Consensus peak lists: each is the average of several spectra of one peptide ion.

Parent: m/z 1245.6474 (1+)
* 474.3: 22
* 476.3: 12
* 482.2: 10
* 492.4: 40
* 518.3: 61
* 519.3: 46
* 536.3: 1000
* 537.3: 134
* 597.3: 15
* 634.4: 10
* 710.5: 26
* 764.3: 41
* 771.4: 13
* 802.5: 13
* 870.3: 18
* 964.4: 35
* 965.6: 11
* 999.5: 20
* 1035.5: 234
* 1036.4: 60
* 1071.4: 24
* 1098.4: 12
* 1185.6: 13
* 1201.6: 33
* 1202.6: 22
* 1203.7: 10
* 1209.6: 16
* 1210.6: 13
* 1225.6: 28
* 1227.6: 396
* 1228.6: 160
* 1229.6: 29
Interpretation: LPAAEIDPTYR, probability 99%
Calculated mass: 1244.6401 Da | Intensity explained: 74% | Protein match: Glycerol-3-phosphate transporter (glpT, P08194) | Species: Escherichia coli | Order taken from the database: L1-P2, A4-E5, I6-D7, P8-R11
Fragment ions:
* 536.3 = y4
* 1227.6 = precursor-18
* 1035.5 = y9
* 537.3 = y4 isotope
* 1036.4 = y9 isotope
* 764.3 = y6
* 964.4 = y8
* 965.6 = y8 isotope

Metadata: The sample was sourced from Escherichia coli. Peptides were fragmented with CID. MS2 resolution: low (0.5 m/z tolerance).